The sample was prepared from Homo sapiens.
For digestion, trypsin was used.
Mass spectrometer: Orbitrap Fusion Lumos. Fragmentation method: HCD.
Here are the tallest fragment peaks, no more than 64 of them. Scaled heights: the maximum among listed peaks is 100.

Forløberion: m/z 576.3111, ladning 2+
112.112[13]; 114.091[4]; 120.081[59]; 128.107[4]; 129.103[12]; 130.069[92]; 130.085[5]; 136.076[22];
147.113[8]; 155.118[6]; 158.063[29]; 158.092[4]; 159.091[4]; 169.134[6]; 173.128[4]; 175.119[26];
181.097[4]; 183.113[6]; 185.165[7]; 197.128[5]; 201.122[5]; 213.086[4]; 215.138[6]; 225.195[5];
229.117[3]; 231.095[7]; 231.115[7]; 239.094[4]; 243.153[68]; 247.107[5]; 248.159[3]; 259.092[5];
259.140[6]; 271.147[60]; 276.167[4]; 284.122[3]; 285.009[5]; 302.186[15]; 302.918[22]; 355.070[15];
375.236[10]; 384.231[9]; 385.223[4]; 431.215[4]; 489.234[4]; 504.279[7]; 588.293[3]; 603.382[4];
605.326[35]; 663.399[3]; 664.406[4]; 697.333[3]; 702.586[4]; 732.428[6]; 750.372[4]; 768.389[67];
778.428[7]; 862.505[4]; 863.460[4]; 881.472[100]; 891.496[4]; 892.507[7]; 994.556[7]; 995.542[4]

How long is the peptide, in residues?
It has 9 residues.

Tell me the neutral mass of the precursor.
1150.608 Da = 2 × (m/z − 1.00728).

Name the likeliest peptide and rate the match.
(+26)-MLLYTEVTR (85%)

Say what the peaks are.
130.07 -> a1, 136.08 -> Imm-Y, 158.06 -> b1, 158.09 -> y1-NH3, 173.13 -> internal VT-CO, 175.12 -> y1, 183.11 -> internal VT-H2O, 201.12 -> internal VT, 229.12 -> internal EV, 243.15 -> a2, 259.14 -> y2-NH3, 271.15 -> b2, 276.17 -> y2, 375.24 -> y3, 384.23 -> b3, 431.22 -> internal TEVT, 504.28 -> y4, 605.33 -> y5, 750.37 -> y6-H2O, 768.39 -> y6, 863.46 -> y7-H2O, 881.47 -> y7, 994.56 -> y8

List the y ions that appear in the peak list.
y1, y2, y3, y4, y5, y6, y7 and y8.

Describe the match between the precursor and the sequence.
The error is +1.7 ppm relative to the theoretical m/z of 576.3101.